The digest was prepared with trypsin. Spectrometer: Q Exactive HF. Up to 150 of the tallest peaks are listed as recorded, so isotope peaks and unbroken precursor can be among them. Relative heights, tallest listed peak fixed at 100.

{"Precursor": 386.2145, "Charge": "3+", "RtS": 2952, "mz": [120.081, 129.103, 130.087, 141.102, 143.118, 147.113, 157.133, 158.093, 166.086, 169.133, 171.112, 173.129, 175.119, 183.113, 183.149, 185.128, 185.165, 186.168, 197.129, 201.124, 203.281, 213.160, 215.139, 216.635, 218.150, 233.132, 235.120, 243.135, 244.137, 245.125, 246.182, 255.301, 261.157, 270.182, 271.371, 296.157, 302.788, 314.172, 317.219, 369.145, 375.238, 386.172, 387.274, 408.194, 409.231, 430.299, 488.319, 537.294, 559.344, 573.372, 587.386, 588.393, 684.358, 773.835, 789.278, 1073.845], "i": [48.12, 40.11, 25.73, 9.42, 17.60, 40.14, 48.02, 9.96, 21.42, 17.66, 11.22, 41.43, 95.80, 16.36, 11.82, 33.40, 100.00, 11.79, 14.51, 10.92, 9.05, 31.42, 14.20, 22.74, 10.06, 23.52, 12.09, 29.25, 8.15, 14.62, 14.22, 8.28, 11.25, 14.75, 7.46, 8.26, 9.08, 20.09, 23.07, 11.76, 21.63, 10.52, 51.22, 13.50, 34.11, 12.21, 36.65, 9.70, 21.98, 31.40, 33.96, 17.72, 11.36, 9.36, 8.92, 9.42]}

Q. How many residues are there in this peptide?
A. Peptide length = 9 residues.

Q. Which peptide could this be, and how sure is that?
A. LVM[Oxidation]LFQPHR
Confidence in the match: very strong
Alternative assignments: n/a

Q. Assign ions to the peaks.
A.
175.119	y1
409.231	y3
537.294	y4
684.358	y5
213.160	b2
158.093	y1-NH3
185.165	a2
408.194	int M[Oxidation]LF
120.081	imm(F)
186.168	a2 iso1

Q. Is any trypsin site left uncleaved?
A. No missed sites.